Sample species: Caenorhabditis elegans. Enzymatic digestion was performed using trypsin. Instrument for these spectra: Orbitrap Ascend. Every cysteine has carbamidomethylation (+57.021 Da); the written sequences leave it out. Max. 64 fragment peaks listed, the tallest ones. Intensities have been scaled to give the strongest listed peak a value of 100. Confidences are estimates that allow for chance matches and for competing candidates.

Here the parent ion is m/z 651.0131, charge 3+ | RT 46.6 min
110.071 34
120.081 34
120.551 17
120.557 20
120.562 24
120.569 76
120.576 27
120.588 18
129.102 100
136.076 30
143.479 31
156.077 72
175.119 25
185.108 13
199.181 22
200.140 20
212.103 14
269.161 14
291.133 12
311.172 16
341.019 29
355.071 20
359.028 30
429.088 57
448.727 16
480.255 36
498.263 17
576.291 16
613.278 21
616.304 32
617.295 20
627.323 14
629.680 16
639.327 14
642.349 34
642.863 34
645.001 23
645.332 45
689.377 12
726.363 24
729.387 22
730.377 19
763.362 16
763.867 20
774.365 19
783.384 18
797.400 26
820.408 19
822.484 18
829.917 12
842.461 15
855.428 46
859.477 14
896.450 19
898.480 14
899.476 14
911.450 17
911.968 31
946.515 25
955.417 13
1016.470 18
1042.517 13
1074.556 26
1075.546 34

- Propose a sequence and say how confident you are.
  KLALTASHINQM[Oxidation]FPNIH (99%)

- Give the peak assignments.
  110.07 immonium H; 120.08 immonium F; 156.08 y1; 269.16 y2; 480.26 y4; 627.32 y5; 629.68 p-CH4SO^3+; 645.00 p-H2O^3+; 645.33 p-NH3^3+; 763.36 y13^2+; 763.87 y13^2+ iso1; 774.37 y6; 822.48 b8; 855.43 y15^2+; 898.48 b16^2+; 911.97 y16^2+; 1016.47 y8

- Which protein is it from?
  Condensin complex subunit dpy-26 (dpy-26, G5EGE9), residues 958 to 974.